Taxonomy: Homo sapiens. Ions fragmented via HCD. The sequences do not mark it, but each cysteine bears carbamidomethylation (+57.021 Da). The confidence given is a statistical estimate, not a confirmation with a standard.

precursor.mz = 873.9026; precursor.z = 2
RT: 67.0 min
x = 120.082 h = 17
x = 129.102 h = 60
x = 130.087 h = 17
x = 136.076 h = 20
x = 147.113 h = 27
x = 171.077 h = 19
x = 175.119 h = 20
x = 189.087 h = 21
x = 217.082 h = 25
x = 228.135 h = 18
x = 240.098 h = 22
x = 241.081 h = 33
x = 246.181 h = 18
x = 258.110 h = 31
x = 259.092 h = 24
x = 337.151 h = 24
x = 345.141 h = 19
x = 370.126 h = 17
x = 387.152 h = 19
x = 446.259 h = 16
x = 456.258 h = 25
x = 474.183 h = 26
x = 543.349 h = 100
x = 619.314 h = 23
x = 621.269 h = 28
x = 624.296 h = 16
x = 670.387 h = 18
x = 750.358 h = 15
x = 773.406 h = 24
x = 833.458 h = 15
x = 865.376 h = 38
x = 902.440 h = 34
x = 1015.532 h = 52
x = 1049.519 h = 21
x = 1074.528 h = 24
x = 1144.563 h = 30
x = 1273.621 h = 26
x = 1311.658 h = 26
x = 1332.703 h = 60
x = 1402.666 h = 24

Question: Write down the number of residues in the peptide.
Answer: Length: 15 residues.

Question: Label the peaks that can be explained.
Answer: {"147.11": "y(1) +K", "246.18": "y(2) +V", "543.35": "y(5) +PTV", "773.41": "y(7) +DD", "902.44": "y(8) +E", "1015.53": "y(9) +L", "1144.56": "y(10) +E", "1273.62": "y(11) +E", "1402.67": "y(12) +E", "217.08": "b(2) +SE", "345.14": "b(3) +Q", "474.18": "b(4) +E", "129.10": "y(1)-H2O", "130.09": "y(1)-NH3", "189.09": "a(2)", "865.38": "prec-NH3++", "240.10": "int(EQ-H2O)", "241.08": "int(EE-H2O)", "258.11": "int(EQ)", "259.09": "int(EE)", "387.15": "int(EQE)"}

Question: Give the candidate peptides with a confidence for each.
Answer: SEQEEELEDDPTVVK (firm)

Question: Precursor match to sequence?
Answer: The computed m/z is 873.8994; the error is therefore +3.6 ppm.

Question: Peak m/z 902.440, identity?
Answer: The ion at m/z 902.440 is y(8), corresponding to the last 8 residues (EDDPTVVK), charge 1+.

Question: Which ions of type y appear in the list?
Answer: y1, y2, y5, y7, y8, y9, y10, y11 and y12.

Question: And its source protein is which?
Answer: Mitochondrial transcription rescue factor 1 (MTRES1, Q9P0P8), residues 116 to 130.